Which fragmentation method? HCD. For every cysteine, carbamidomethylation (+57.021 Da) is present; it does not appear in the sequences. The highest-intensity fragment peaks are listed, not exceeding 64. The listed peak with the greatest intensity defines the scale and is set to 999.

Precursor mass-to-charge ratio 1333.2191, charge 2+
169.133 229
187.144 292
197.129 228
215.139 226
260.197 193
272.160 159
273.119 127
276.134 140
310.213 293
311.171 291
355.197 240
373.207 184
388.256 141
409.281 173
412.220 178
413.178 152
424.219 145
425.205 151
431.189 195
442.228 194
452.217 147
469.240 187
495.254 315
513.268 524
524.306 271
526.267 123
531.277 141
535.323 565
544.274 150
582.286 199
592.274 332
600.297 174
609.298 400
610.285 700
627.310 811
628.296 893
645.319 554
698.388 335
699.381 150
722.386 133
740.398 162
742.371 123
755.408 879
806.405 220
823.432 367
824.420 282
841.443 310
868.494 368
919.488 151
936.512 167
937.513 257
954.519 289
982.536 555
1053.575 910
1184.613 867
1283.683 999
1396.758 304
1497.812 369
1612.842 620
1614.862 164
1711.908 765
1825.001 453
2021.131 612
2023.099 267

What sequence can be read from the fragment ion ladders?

The neutral mass of the precursor (m/z 1333.2191, 2+) is 2664.424 Da.

Starting from water plus a proton (19.018), the y series reads from the C-terminus:
y2 260.197: +241.179 = maybe K + L/I; order not shown
y3 388.256: +128.059 = Q
y4 535.323: +147.067 = F
y5 698.388: +163.065 = Y
y6 755.408: +57.020 = G
y7 868.494: +113.086 = L/I
y8 982.536: +114.042 = N
y10 1184.613: +202.077 = maybe A + M, or D + S, or T + T; order not shown
y11 1283.683: +99.070 = V
y12 1396.758: +113.075 = L/I
y13 1497.812: +101.054 = T
y15 1711.908: +214.096 = maybe D + V; order not shown
y16 1825.001: +113.093 = L/I
y18 2021.131: +196.130 = maybe P + V; order not shown
Remainder from the last y ion to MH+: 644.30 = an unassigned stretch

b series, reading in from the N-terminus, initial value a proton (1.007):
b2 215.139: +214.132 = maybe L/I + T; order not shown
b3 272.160: +57.021 = G
b4 373.207: +101.047 = T
b6 531.277: +158.070 = maybe A + S, or G + T; order not shown
b7 645.319: +114.042 = N
b8 742.371: +97.052 = P
b9 841.443: +99.072 = V
b10 954.519: +113.076 = L/I

These singly charged ions give only part of the sequence: [214.132]GT[158.070]NPVL[214.096]TLV[202.077]NLGYFQ[241.179]. Leu and Ile weigh the same, so both are written L.

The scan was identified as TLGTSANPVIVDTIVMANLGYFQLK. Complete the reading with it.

214.132: TL, 214.132 by calculation
158.070: SA, 158.069 by calculation
214.096: VD, 214.095 by calculation
202.077: MA, 202.078 by calculation
241.179: LK, 241.179 by calculation
The peptide's calculated mass is 2664.420 Da.

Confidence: 0.99
Annotation: y2 (260.197), y3 (388.256), y4 (535.323), y5 (698.388), y6 (755.408), y7 (868.494), y8 (982.536), y10 (1184.613), y11 (1283.683), y12 (1396.758), y13 (1497.812), y15 (1711.908), y16 (1825.001), y18 (2021.131), b2 (215.139), b3 (272.160), b4 (373.207), b6 (531.277), b7 (645.319), b8 (742.371), b9 (841.443), b10 (954.519), y13-18^2 (740.398), b2-18 (197.129), b4-18 (355.197), b5-18 (442.228), b6-18 (513.268), b7-18 (627.310), b7-17 (628.296), b9-18 (823.432), b9-17 (824.420), b10-18 (936.512), a2 (187.144), internal SAN (273.119), internal FQ (276.134), internal PVI (310.213), internal NPV (311.171), internal PVIV (409.281), internal PVIVD (524.306)